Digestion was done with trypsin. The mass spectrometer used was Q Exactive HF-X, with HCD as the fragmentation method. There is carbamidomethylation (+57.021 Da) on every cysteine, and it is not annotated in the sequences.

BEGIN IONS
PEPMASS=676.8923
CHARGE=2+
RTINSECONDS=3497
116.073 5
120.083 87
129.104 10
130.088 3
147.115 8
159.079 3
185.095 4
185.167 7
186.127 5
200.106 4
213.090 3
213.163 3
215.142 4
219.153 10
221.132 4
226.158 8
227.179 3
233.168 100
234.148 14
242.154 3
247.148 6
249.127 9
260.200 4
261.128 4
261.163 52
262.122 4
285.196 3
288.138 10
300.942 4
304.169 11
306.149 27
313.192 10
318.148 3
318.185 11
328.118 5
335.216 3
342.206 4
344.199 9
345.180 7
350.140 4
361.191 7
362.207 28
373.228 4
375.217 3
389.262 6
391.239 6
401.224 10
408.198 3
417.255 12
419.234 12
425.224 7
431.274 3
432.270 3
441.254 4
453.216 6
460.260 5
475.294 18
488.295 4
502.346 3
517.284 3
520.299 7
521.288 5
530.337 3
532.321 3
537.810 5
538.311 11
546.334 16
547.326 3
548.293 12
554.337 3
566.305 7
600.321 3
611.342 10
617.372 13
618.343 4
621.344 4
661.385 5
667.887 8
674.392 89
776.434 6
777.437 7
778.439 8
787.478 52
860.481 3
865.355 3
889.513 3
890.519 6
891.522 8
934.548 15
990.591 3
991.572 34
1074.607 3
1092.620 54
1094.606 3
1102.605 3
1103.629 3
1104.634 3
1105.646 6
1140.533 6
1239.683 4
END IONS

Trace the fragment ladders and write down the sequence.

For the precursor at m/z 676.8923 in charge state 2+, the neutral mass is 1351.770 Da.

Take water plus a proton (19.018) as the start and read the y series from the C-terminus:
y1 147.115: +128.097 = K
y2 234.148: +87.033 = S
y4 475.294: +241.146 = a gap that could be L/I + Q
y5 546.334: +71.040 = A
y6 617.372: +71.038 = A
y7 674.392: +57.020 = G
y8 787.478: +113.086 = L/I
y9 934.548: +147.070 = F
y11 1092.620: +158.072 = a gap that could be A + S, or G + T
y12 1239.683: +147.063 = F
From the end of the y ladder to the whole peptide (MH+): 113.09 = L/I

b series, N-terminal end first, starting from the mass of a proton (1.007):
b2 261.163: +260.156 = a gap that could be F + L/I
b4 419.234: +158.071 = a gap that could be A + S, or G + T
b5 566.305: +147.071 = F
b ion 991.572: +425.267 = an unassigned stretch
Gap from the last b ion to MH+ - H2O: 343.19 = an unassigned stretch

Between the cleavages of b 991.572 and y 475.294, by the precursor mass: 113.08 = L/I
Between the cleavages of b 991.572 and y 234.148, by the precursor mass: 128.06 = Q

Reading, N- to C-terminus: LF[158.071]FLGAALQSK (unresolved stretches are given as masses). L is written for L/I.

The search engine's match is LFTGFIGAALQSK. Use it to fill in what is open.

TG weighs 158.069, for the gap of 158.071.
Total: 1351.750 Da calculated, 1351.770 Da from the precursor.

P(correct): 0.99
Peak annotations: 147.115 -> y1; 234.148 -> y2; 475.294 -> y4; 546.334 -> y5; 617.372 -> y6; 674.392 -> y7; 787.478 -> y8; 934.548 -> y9; 1092.620 -> y11; 1239.683 -> y12; 261.163 -> b2; 419.234 -> b4; 566.305 -> b5; 991.572 -> b10; 129.104 -> y1-H2O; 130.088 -> y1-NH3; 345.180 -> y3-NH3; 1074.607 -> y11-H2O; 537.810 -> y11-H2O++; 611.342 -> y12-H2O++; 344.199 -> b3-H2O; 401.224 -> b4-H2O; 548.293 -> b5-H2O; 661.385 -> b6-H2O; 860.481 -> b9-H2O; 1102.605 -> b11-NH3; 233.168 -> a2; 391.239 -> a4; 538.311 -> a5; 667.887 -> prec-H2O++; 159.079 -> TG internal; 200.106 -> GAA internal; 221.132 -> FT-CO internal; 242.154 -> LQ internal; 249.127 -> FT internal; 288.138 -> FTG-H2O internal; 306.149 -> FTG internal; 313.192 -> ALQ internal; 318.185 -> GFI internal; 120.083 -> imm. F